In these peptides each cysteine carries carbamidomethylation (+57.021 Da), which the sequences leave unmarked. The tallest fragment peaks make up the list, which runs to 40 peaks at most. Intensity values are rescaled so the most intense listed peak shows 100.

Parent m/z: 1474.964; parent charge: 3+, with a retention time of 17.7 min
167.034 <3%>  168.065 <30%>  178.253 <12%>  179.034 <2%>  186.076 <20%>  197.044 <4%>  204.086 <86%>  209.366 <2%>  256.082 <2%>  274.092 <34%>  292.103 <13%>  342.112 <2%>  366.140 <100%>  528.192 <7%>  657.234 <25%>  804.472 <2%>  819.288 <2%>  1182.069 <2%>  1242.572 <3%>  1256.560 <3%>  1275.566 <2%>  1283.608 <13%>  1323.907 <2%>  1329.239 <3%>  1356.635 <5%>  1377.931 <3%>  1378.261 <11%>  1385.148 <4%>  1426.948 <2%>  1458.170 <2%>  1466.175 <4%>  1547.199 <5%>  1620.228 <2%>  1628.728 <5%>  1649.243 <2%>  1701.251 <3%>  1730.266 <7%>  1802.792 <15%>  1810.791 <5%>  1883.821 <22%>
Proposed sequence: unidentified

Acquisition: The analysed material came from Homo sapiens. Sample details: material: blood plasma IgG; clinical group: healthy control. The enzyme used for digestion was trypsin. The instrument in this experiment was Orbitrap Fusion Lumos; ions were fragmented by HCD.